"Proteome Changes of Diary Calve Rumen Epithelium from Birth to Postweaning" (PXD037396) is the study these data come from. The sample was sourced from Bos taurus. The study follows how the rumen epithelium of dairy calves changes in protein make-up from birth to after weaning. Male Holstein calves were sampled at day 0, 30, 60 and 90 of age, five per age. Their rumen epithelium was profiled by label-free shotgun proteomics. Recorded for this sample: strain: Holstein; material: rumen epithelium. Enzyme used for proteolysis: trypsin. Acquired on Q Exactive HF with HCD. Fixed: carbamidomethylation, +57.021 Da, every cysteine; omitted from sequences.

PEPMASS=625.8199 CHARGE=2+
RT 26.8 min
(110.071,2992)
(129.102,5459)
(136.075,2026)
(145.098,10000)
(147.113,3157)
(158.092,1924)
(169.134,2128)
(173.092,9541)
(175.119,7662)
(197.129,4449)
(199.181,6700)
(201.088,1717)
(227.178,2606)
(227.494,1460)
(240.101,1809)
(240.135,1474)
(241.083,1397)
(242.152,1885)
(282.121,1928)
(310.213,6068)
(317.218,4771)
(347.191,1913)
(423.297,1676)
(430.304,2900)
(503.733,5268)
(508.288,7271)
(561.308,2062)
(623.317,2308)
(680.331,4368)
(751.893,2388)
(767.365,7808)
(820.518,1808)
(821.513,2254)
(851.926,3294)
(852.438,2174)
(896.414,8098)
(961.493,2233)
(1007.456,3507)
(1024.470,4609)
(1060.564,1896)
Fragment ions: 158.092 -> y1-17, 175.119 -> y1, 199.181 -> a2, 227.178 -> b2, 242.152 -> internal LQ, 503.733 -> y9-18^2+, 508.288 -> y4, 623.317 -> y5, 680.331 -> y6, 767.365 -> y7, 896.414 -> y8, 1007.456 -> y9-17, 1024.470 -> y9
Leading candidate: LLQESGN[Deamidated]SFVR [near certain, 99%]
Calculated mass: 1249.6303 Da; Precursor mass error: -4.0 ppm; Bonds covered: 7 of 10; Source protein: 1-phosphatidylinositol 4,5-bisphosphate phosphodiesterase delta-1 (PLCD1, P10895); Protein positions: 531-541; Species: Bos taurus; Observed mass: 1249.625 Da; Stretches of unproven order: S8-V10